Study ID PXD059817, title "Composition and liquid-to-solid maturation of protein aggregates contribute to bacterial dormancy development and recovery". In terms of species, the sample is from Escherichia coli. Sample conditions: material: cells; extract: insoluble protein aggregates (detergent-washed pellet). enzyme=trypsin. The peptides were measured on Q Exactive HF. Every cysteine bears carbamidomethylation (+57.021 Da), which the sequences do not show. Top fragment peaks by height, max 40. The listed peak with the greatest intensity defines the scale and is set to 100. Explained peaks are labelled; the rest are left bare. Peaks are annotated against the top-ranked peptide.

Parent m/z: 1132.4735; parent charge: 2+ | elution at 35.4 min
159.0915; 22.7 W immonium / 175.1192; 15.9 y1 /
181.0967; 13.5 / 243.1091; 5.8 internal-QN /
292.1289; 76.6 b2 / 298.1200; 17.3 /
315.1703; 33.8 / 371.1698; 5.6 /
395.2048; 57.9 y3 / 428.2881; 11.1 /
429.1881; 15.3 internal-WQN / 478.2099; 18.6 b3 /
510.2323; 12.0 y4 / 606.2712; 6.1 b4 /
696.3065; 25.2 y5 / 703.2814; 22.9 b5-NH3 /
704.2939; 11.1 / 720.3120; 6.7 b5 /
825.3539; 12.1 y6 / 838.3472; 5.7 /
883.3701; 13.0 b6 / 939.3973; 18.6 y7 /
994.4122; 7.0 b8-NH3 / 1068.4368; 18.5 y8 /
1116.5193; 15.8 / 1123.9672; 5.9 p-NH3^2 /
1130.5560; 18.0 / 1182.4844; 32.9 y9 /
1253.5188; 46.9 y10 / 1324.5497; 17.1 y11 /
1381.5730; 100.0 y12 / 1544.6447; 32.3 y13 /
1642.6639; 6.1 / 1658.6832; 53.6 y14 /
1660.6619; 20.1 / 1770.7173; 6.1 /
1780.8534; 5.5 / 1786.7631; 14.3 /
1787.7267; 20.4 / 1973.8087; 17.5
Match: YQWQNYGAANENEWDGYR [almost certain]
Modifications: none; Bond coverage: 15 of 17; Taxon: Escherichia coli; Measured neutral mass: 2262.932 Da; Stretches of unproven order: Y1-Q2, G16-Y17